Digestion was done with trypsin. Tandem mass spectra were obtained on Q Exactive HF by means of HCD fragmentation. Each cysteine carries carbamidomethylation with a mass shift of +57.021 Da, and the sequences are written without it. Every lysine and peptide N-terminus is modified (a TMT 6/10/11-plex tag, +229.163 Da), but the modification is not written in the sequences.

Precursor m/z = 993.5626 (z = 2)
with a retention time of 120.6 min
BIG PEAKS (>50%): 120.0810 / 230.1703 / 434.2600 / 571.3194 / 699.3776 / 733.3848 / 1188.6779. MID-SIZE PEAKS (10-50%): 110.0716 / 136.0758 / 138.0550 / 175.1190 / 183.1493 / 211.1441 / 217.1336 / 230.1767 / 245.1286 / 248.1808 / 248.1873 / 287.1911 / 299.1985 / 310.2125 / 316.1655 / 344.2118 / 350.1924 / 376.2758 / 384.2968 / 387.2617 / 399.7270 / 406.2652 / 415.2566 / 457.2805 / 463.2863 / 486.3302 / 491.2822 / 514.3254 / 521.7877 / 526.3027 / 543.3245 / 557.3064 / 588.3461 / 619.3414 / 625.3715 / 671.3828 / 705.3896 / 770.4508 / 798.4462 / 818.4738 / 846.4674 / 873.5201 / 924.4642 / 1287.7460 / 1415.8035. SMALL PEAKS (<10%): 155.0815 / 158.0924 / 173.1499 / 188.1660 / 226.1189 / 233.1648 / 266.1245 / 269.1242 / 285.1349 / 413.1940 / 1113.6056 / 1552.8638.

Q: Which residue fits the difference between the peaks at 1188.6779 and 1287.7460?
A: It works out to 99.0681, which fits valine (V) (residue mass 99.0684).

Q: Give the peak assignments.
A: 175.1190: y1 | 873.5201: y7 | 1188.6779: y10 | 1287.7460: y11 | 1415.8035: y12 | 1552.8638: y13 | 287.1911: b1 | 434.2600: b2 | 571.3194: b3 | 699.3776: b4 | 798.4462: b5 | 521.7877: b7(2+) | 1113.6056: b8 | 557.3064: b8(2+) | 158.0924: y1-NH3 | 406.2652: a2 | 543.3245: a3 | 671.3828: a4 | 770.4508: a5 | 183.1493: internal PI-CO | 211.1441: internal PI | 217.1336: internal PF-CO | 245.1286: internal PF | 266.1245: internal HQ | 285.1349: internal FH | 310.2125: internal PIV | 316.1655: internal PFA | 413.1940: internal FHQ | 457.2805: internal PIVF | 526.3027: internal PFAPI | 625.3715: internal PFAPIV | 110.0716: imm. H | 120.0810: imm. F | 230.1703: whole tag

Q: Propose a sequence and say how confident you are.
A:
#1 GFHQVPFAPIVFIER	secure, 99%